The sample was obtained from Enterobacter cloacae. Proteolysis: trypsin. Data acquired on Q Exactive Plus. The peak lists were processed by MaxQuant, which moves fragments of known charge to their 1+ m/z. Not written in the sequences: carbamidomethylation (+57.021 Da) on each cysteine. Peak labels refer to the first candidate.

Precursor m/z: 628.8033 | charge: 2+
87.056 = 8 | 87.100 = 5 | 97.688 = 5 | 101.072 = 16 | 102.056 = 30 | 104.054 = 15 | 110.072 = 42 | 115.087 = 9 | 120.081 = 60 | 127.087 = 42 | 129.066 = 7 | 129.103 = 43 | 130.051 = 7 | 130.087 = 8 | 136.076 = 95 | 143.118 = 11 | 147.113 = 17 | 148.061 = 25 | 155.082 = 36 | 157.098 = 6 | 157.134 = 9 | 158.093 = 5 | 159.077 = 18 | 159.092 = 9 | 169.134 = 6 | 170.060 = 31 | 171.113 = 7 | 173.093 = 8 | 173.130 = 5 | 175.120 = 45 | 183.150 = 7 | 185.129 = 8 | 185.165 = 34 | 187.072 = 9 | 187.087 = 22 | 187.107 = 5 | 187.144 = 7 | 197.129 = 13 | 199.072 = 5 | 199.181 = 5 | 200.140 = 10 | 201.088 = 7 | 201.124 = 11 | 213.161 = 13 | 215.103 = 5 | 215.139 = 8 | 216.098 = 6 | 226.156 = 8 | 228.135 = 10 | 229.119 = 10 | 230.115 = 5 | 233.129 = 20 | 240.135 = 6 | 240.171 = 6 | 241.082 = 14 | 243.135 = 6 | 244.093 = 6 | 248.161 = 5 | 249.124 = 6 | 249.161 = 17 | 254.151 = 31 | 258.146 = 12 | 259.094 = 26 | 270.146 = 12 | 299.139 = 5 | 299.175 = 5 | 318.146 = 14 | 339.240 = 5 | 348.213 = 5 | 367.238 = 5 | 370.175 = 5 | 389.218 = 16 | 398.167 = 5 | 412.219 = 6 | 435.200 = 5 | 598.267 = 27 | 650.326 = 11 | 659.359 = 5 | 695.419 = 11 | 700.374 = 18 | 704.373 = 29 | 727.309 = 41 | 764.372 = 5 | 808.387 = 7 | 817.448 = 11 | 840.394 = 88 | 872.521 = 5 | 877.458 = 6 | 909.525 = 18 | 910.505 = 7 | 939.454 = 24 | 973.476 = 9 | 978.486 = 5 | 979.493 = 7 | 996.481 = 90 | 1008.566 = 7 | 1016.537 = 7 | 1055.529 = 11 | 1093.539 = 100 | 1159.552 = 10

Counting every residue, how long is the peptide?
10 residues in total.

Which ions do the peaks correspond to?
{"175.12": "y1", "435.20": "y3", "598.27": "y4", "727.31": "y5", "840.39": "y6", "939.45": "y7", "996.48": "y8", "1093.54": "y9", "318.15": "b3", "158.09": "y1-NH3", "233.13": "a2", "254.15": "int PGV", "102.06": "imm(E)", "104.05": "imm(M)", "136.08": "imm(Y)"}

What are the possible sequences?
YPGVLEYMER
How sure: 99%